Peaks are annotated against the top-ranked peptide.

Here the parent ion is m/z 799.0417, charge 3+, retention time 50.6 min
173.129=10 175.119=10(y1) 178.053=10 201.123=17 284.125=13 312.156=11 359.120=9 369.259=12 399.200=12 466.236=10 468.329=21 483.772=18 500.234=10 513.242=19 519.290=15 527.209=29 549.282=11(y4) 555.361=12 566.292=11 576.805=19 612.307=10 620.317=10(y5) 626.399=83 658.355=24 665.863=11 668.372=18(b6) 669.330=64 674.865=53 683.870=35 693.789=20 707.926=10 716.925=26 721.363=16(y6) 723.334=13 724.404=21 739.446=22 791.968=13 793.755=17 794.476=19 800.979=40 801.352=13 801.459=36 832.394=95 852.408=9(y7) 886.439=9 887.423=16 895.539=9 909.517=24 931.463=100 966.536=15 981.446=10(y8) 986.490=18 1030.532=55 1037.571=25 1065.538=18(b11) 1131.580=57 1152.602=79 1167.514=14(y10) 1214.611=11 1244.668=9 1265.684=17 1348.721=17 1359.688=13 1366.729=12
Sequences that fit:
1. RPDIVSPGGN[Deamidated]AYGEEMTATC[Carbamidomethyl]LR - 0.75
2. RPDIVSPGGNAYGEEMTATC[Carbamidomethyl]LR selected as M+1 - 0.05
3. something unlisted - 0.20
Species: Synechocystis sp. | Measured neutral mass: 2394.103 Da

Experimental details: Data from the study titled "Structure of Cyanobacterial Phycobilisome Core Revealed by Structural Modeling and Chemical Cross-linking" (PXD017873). The origin of the sample is Synechocystis sp. PCC 6803 substr. GT-S. The study aims to model the structure of the cyanobacterial phycobilisome core and its coupling to the photosystems. Isolated phycobilisome core preparations were cross-linked with an isotope-coded cross-linker, and the cross-links were identified by mass spectrometry. The cross-link restraints were combined with homology modeling. Sample details: treatment: BS3 chemical cross-linking. Proteins were subjected to digestion with trypsin. Run on Q Exactive HF.